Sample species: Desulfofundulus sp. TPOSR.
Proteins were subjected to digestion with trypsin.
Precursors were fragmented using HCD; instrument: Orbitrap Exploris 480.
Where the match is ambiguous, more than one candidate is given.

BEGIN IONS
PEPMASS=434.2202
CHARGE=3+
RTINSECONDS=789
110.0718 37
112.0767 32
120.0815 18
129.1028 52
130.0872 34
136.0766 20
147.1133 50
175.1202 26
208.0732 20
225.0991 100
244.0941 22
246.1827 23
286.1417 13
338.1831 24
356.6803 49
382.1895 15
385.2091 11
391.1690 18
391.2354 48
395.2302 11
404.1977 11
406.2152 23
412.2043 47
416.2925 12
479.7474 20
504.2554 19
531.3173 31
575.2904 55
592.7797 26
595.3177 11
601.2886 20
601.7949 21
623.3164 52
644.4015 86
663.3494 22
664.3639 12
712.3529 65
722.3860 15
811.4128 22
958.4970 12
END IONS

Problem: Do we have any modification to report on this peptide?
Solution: No, none to report.

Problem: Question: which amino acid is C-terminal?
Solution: R, that is, arginine.

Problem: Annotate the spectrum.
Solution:
175.12	y1 +R
504.26	y4 +NSQ
575.29	y5 +A
712.35	y6 +H
356.68	y6^2+
811.41	y7 +V
406.22	y7^2+
958.50	y8 +F
479.75	y8^2+
601.29	y10^2+ +NE
592.78	y10-17^2+
110.07	imm H
120.08	imm F
601.79	y10^2+ 13C

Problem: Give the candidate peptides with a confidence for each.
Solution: VNEFVHANSQR (prob. 0.99)

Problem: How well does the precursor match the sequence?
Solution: The calculated m/z is 434.2179, so the error is +5.2 ppm.

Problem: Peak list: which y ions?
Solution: y1, y4, y5, y6, y7, y8 and y10.